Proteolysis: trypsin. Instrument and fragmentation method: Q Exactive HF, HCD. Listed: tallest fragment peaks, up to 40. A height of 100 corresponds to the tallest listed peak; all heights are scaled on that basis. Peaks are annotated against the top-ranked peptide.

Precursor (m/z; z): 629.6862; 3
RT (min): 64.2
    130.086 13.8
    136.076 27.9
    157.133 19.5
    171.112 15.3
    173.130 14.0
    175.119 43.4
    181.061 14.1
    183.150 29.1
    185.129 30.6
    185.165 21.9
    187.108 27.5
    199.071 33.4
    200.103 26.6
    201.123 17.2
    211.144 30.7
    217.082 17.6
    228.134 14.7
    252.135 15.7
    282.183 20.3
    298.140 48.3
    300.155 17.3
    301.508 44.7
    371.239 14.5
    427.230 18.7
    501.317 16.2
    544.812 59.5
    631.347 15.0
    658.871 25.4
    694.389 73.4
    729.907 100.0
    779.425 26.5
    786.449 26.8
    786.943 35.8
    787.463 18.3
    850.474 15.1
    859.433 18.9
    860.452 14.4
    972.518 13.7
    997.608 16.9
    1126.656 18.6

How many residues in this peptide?
17 residues.

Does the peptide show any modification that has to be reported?
No.

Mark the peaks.
mz,ion
175.119,y1
371.239,y3
544.812,y9 2+
658.871,y11 2+
694.389,y12 2+
729.907,y13 2+
786.449,y14 2+
217.082,b2
972.518,y8-NH3
199.071,b2-H2O
298.140,b3-H2O
157.133,LA-CO internal
171.112,LG internal
185.129,LA internal
187.108,SV internal
300.155,ALD internal
136.076,imm Y

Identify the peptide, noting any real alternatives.
ESVLAALDVLGYERPVR (99%)

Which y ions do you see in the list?
y1, y3, y9, y11, y12, y13 and y14.

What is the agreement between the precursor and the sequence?
The expected m/z is 629.6827, making the error +5.6 ppm.

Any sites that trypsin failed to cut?
Missed sites: 0.

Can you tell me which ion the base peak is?
The identity of the m/z 729.907 peak is y13 2+: the last 13 residues (AALDVLGYERPVR), charge 2+.